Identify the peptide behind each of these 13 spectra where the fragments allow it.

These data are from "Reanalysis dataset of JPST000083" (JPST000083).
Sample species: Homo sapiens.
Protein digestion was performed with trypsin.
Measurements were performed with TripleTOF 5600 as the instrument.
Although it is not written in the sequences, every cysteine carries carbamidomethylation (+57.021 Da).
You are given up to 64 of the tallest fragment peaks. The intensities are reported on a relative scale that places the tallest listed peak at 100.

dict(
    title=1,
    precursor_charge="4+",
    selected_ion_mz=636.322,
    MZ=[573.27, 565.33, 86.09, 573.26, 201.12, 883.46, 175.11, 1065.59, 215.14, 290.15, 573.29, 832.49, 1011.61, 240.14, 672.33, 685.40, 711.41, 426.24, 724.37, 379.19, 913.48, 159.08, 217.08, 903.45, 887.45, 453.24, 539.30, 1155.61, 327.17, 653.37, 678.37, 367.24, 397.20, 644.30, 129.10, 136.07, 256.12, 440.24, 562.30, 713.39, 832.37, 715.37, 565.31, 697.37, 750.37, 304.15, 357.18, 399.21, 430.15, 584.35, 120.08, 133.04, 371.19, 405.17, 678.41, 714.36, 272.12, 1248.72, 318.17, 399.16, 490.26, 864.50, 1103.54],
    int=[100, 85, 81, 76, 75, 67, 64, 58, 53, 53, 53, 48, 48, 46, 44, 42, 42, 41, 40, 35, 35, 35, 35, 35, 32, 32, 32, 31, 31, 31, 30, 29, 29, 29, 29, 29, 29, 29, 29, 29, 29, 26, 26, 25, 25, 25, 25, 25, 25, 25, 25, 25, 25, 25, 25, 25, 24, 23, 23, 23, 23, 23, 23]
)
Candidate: APLSTLNGEISALTAEAACVPADDR, 90%
Formula: C106H176N30O40S
Protein match: DNA-binding protein inhibitor ID-1 (ID1, P41134)
Precursor neutral mass: 2541.259 Da
Assignments:
imm. C(cam)	133.04
y3+	405.17
b6-H2O+	565.33
y5+	573.26
y6+	672.33
b7+	697.37
y7+	832.37
b9+	883.46

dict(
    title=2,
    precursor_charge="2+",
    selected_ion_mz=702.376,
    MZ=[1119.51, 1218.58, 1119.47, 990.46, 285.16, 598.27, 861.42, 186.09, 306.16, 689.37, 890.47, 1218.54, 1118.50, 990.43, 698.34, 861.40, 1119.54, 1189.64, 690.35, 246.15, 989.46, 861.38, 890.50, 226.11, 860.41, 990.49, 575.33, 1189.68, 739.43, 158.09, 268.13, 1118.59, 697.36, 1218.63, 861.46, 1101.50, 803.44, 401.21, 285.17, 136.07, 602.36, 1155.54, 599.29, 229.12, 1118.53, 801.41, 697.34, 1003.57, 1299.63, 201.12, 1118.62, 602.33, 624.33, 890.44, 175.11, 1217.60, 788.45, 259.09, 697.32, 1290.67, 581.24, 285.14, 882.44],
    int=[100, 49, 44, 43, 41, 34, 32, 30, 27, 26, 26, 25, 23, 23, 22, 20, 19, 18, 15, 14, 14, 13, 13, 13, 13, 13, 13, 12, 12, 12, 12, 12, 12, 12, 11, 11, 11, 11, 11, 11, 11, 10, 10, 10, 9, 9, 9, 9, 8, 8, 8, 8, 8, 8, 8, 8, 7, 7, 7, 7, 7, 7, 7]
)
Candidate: LTADLSLDTLDAR, 90%
Formula: C59H102N16O23
Protein match: LINE-1 type transposase domain-containing protein 1 (L1TD1, Q5T7N2)
Precursor neutral mass: 1402.737 Da
Assignments:
y1-NH3+	158.09
y2+	246.15
b4+	401.21
y5+	575.33
y6+	690.35
y7+	803.44
y8+	890.47
y9+	1003.57
y10+	1118.59
y11+	1189.64
y12+	1290.67

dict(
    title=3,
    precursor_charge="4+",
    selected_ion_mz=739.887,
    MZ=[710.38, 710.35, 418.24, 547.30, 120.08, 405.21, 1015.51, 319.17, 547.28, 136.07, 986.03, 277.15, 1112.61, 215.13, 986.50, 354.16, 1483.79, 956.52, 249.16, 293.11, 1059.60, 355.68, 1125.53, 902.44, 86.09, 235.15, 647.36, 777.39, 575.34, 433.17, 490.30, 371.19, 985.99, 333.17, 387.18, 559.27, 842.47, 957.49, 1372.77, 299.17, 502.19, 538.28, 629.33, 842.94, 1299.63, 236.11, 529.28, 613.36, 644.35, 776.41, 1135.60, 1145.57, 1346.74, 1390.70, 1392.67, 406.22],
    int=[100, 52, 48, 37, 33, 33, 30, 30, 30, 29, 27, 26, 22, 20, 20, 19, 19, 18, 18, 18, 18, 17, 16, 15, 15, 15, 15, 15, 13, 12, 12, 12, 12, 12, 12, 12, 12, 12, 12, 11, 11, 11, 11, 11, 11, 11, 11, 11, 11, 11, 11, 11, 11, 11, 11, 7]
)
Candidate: LYQLEEPLSSILDRDDIFVYEVSGR, 90%
Formula: C133H206N32O44
Protein match: Ubiquitin carboxyl-terminal hydrolase 11 (USP11, P51784)
Precursor neutral mass: 2955.519 Da
Assignments:
imm. L/I	86.09
a2+	249.16
b2+	277.15
y3+	319.17
internal QLE	371.19
b3+	405.21
y4+	418.24
internal DRDD	502.19
y5-H2O+	529.28
y5+	547.28
b5-H2O+	629.33
y6+	710.35
y17++	985.99
b8+	986.50
y11+	1299.63
b13-H2O+	1483.79

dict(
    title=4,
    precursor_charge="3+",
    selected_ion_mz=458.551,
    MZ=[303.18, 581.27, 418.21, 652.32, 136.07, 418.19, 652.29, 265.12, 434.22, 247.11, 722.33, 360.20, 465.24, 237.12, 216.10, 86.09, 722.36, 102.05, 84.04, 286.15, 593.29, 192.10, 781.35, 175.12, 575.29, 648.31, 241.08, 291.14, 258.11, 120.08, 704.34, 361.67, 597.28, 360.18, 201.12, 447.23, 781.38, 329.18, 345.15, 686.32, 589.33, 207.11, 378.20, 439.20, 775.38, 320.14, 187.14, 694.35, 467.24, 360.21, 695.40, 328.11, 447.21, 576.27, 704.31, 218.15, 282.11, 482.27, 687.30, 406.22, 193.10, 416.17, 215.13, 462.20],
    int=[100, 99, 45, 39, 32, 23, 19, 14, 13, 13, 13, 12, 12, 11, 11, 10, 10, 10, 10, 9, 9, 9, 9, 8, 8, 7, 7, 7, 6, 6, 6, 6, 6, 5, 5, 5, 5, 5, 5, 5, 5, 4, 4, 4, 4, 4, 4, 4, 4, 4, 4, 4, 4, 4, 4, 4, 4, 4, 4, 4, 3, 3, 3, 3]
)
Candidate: YTISQEAYDQR, 99%
Formula: C59H88N16O22
Protein match: Tubulin-folding cofactor B (TBCB, Q99426)
Precursor neutral mass: 1372.631 Da
Assignments:
imm. E-H2O	84.04
imm. L/I	86.09
imm. Y	136.07
y1+	175.12
internal IS	201.12
internal SQ	216.10
a2+	237.12
b2-H2O+	247.11
internal QE	258.11
b2+	265.12
y2-NH3+	286.15
y4++	291.14
y2+	303.18
b3-H2O+	360.20
b3+	378.20
b4-H2O+	447.23
b4+	465.24
b5-H2O+	575.29
b5-NH3+	576.27
y4+	581.27
b5+	593.29
y10-NH3++	597.28
b6-H2O+	704.31
b6+	722.33
y6+	781.35

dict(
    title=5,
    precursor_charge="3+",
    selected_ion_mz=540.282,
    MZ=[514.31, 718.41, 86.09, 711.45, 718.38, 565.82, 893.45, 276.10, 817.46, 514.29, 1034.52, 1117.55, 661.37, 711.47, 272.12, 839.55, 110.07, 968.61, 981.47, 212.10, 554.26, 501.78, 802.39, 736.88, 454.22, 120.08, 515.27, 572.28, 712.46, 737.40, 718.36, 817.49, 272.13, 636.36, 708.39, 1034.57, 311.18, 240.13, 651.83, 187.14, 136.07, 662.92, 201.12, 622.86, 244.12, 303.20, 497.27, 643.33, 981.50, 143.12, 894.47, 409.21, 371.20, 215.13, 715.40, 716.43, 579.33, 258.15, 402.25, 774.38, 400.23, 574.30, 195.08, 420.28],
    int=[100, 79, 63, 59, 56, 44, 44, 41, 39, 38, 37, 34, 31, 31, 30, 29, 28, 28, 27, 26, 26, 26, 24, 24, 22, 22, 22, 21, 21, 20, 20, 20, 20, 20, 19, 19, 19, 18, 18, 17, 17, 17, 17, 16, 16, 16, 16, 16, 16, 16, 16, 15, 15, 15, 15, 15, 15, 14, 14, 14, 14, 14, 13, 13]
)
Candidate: DGVVTIGCVGFPNVGK, 99%
Formula: C71H115N19O22S
Protein match: Guanine nucleotide-binding protein-like 1 (GNL1, P36915)
Precursor neutral mass: 1617.824 Da
Assignments:
imm. F	120.08
b3+	272.12
y3+	303.20
b5-H2O+	454.22
y5-NH3+	497.27
y5+	514.31
y11++	574.30
y6+	661.37
y7+	718.38
a8+	774.38
b8+	802.39
y8+	817.46
y10+	1034.52

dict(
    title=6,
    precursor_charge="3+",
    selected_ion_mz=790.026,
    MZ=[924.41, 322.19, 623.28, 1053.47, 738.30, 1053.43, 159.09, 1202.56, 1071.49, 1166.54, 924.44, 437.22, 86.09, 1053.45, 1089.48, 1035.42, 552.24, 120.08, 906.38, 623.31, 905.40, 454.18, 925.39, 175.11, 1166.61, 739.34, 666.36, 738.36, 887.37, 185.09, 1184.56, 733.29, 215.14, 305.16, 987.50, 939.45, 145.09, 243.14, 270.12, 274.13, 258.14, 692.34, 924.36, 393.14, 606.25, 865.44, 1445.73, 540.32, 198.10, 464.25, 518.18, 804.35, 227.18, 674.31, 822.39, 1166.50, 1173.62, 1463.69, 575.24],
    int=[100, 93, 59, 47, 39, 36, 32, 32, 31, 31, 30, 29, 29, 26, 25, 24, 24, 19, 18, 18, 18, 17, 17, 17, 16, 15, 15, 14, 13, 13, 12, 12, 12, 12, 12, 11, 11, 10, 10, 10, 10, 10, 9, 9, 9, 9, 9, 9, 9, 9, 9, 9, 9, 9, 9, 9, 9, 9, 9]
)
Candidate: TAAGSSWEDPSLLEWDADDFR, 90%
Formula: C104H146N26O38
Protein match: RNA-binding protein 42 (RBM42, Q9BTD8)
Precursor neutral mass: 2367.056 Da
Assignments:
a2+	145.09
imm. W	159.09
y2-NH3+	305.16
y2+	322.19
y3+	437.22
y7-NH3++	454.18
internal SWED	518.18
y4+	552.24
y9-NH3++	575.24
y5-NH3+	606.25
y5+	623.28
y6+	738.30
b9-H2O+	887.37
y7-H2O+	906.38
y8-H2O+	1035.42
y8+	1053.43
y19-H2O++	1089.48
y9+	1166.50
y12+	1463.69

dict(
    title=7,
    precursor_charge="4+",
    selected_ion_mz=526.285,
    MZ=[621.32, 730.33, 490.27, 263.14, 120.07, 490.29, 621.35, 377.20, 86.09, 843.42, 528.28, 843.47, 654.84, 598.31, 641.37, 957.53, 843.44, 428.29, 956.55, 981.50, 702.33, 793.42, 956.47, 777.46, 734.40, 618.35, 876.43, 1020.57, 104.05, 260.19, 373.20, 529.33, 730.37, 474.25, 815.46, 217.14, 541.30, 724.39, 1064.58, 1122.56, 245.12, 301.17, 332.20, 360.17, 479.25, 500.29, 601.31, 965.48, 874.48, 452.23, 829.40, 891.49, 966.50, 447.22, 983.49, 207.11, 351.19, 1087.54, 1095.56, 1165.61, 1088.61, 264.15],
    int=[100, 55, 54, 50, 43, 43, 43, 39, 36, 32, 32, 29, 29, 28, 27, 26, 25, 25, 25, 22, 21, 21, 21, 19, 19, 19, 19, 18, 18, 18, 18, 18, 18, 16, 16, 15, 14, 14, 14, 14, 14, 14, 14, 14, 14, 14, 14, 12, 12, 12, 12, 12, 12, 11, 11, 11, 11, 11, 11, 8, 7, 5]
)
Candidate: SGRPTFFTAVFNTFTPAIK, 90%
Formula: C100H148N24O26
Protein match: Rho guanine nucleotide exchange factor 10 (ARHGEF10, O15013)
Precursor neutral mass: 2101.111 Da
Assignments:
y2+	260.19
b3+	301.17
y4+	428.29
b9-H2O++	474.25
y17++++	490.27
y5+	529.33
y7+	777.46
y14-H2O++	793.42
b15-NH3++	829.40
y8-NH3+	874.48
b8-H2O+	876.43
y8+	891.49
b9+	965.48

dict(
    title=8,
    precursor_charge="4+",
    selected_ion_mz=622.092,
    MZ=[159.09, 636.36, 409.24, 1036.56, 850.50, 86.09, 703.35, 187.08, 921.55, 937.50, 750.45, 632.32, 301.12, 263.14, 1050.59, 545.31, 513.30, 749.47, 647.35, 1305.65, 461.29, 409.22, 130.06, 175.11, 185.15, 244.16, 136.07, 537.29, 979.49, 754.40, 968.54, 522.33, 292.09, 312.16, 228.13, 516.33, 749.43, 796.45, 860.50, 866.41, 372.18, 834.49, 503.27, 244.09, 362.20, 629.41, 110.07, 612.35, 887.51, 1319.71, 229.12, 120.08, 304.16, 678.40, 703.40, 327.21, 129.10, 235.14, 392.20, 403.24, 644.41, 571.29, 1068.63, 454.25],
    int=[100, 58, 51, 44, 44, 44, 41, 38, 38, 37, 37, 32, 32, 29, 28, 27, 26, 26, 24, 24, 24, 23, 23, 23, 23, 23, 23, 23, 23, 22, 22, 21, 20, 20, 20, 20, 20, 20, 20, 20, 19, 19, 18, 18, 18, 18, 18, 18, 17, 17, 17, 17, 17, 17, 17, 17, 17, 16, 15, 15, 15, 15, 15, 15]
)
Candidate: GGWVYVLHPTPELWTLNLPHR, 90%
Formula: C119H173N31O28
Protein match: tRNA (adenine(58)-N(1))-methyltransferase catalytic subunit TRMT61A (TRMT61A, Q96FX7)
Precursor neutral mass: 2484.339 Da
Assignments:
imm. L/I	86.09
b3+	301.12
y3-NH3+	392.20
y3+	409.24
y5+	636.36
y6+	749.43
y7+	850.50
y8+	1036.56

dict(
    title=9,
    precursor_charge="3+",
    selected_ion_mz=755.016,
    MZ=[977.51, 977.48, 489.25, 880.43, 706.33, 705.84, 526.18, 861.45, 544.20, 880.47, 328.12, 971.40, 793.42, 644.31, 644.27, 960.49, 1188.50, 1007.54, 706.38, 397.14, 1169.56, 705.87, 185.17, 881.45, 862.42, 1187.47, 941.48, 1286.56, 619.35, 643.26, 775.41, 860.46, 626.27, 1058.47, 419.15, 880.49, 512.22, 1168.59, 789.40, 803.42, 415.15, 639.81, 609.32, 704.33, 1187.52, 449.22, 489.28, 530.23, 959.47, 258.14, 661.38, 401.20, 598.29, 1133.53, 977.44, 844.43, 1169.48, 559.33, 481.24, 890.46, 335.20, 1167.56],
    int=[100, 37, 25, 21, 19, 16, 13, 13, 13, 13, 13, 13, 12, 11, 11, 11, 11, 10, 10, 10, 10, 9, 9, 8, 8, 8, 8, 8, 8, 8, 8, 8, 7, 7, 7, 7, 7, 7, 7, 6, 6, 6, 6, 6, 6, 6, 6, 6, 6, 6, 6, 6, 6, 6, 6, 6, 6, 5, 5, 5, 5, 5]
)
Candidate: LSAEENPDDSEVPSSSGINSTK, 90%
Formula: C91H147N25O42
Protein match: General transcription factor 3C polypeptide 3 (GTF3C3, Q9Y5Q9)
Precursor neutral mass: 2262.026 Da
Assignments:
internal PDD	328.12
y3+	335.20
b4+	401.20
internal PDDS	415.15
y10++	489.25
b6-H2O+	626.27
internal PDDSEV	643.26
y14++	704.33
y7+	706.38
y8-H2O+	775.41
y9-H2O+	862.42
y9+	880.43
y10-H2O+	959.47
b9+	971.40
y10+	977.48
b11-H2O+	1169.48
b11+	1187.47
b12+	1286.56

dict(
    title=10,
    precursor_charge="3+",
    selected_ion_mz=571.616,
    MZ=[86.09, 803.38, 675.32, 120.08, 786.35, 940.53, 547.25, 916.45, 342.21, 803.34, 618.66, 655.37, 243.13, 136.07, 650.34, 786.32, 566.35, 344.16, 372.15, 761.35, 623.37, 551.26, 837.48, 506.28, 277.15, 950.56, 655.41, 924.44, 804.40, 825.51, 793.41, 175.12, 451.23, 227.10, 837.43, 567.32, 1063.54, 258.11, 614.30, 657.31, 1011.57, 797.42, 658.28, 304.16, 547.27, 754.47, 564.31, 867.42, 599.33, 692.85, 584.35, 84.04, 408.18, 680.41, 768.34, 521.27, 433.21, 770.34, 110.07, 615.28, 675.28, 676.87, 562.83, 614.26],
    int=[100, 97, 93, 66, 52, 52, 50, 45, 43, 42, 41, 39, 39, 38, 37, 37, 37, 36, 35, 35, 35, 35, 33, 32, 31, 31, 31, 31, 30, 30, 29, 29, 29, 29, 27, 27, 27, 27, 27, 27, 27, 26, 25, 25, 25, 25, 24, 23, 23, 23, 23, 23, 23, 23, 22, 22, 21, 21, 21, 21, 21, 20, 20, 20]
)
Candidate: [Acetyl]-TTYLEFIQQNEER, 99%
Formula: C75H113N19O27
Protein match: Protein transport protein Sec23A (SEC23A, Q15436)
Precursor neutral mass: 1711.826 Da
Assignments:
imm. L/I	86.09
imm. Y	136.07
y1+	175.12
b2-H2O+	227.10
y2+	304.16
internal QNE	372.15
b3+	408.18
y3+	433.21
b4+	521.27
y4+	547.25
y5-NH3+	658.28
y6-NH3+	786.32
y6+	803.38
y7+	916.45

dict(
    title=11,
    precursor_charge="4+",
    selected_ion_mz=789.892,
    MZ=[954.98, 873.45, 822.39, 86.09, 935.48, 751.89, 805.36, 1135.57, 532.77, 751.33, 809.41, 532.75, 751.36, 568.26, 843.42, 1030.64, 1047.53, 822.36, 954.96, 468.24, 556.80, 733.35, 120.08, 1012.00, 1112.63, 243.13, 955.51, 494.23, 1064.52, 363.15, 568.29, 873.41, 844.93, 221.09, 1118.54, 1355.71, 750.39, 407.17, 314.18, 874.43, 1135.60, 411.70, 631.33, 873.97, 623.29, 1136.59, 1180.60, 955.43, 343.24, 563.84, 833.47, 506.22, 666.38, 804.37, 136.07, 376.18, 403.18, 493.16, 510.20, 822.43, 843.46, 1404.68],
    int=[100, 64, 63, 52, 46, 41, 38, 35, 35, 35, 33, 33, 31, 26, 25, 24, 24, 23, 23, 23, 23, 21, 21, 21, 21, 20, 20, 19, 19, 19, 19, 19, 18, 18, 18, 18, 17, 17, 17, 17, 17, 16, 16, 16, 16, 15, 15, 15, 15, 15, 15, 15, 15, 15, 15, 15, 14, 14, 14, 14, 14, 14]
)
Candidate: QDHELQALEAIYGADFQDLRPDACGPVK, 90%
Formula: C137H210N38O46S
Protein match: eIF-2-alpha kinase GCN2 (EIF2AK4, Q9P2K8)
Precursor neutral mass: 3155.539 Da
Assignments:
internal ALE	314.18
y3+	343.24
b3-H2O+	363.15
b6++	376.18
b7-NH3++	403.18
b7++	411.70
b8++	468.24
b4-NH3+	493.16
b4+	510.20
b9++	532.75
y10++	556.80
b10++	568.29
b5+	623.29
y6+	631.33
b6-H2O+	733.35
b6+	751.33
y13++	751.89
b7-H2O+	804.37
b7-NH3+	805.36
y14++	809.41
b7+	822.36
y8+	843.42
y15++	844.93
y16++	873.41
b8+	935.48
y17++	954.96
b9+	1064.52
b10-NH3+	1118.54
b10+	1135.57
y12+	1355.71

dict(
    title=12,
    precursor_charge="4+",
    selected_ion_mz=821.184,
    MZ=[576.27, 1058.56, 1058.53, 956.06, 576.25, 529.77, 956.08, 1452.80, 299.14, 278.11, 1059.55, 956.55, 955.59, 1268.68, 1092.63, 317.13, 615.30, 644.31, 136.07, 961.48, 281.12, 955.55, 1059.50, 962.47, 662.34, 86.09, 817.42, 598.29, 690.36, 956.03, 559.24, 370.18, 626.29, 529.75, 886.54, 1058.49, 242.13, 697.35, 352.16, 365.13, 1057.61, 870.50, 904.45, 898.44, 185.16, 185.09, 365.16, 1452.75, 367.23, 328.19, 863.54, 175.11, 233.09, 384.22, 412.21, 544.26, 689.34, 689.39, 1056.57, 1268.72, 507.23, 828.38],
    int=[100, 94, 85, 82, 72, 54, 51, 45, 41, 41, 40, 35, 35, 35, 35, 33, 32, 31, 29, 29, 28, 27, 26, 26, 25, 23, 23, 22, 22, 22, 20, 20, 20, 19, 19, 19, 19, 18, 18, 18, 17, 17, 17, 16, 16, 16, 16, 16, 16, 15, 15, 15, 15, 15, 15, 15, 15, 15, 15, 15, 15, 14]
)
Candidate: GQLCGVVLDLIPSNLSYPSPIPGSQLPSGCR, 60%
Precursor neutral mass: 3280.707 Da
Assignments:
imm. L/I	86.09
y10++	529.75
y5-NH3+	559.24
y5+	576.25
b6+	615.30
y6+	689.34
b7-NH3+	697.35
y10+	1058.49
y14+	1452.75

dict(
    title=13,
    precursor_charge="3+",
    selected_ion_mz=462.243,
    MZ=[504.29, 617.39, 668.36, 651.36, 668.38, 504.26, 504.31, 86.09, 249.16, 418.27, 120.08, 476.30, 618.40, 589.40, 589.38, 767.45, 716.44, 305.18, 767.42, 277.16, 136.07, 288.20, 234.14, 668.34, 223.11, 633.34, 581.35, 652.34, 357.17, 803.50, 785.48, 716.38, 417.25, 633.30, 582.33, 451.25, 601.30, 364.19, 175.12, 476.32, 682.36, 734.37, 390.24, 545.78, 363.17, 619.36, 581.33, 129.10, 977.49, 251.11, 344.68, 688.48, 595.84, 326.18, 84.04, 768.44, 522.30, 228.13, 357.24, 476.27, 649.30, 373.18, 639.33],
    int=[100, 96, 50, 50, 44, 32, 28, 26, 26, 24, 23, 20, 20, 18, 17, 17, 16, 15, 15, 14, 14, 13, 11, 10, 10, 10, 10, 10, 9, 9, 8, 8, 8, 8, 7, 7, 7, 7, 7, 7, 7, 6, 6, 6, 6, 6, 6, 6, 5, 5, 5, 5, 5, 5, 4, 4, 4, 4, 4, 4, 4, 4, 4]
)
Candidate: LYLNETFSELR, 99%
Formula: C63H97N15O20
Protein match: Multifunctional protein CAD (CAD, P27708)
Precursor neutral mass: 1383.707 Da
Assignments:
y1+	175.12
a2+	249.16
b2+	277.16
y2+	288.20
y5++	326.18
b3+	390.24
y3+	417.25
b4+	504.29
y9-H2O++	545.78
y5-H2O+	633.34
y5+	651.36
b6-H2O+	716.38
b6+	734.37
y8-H2O+	977.49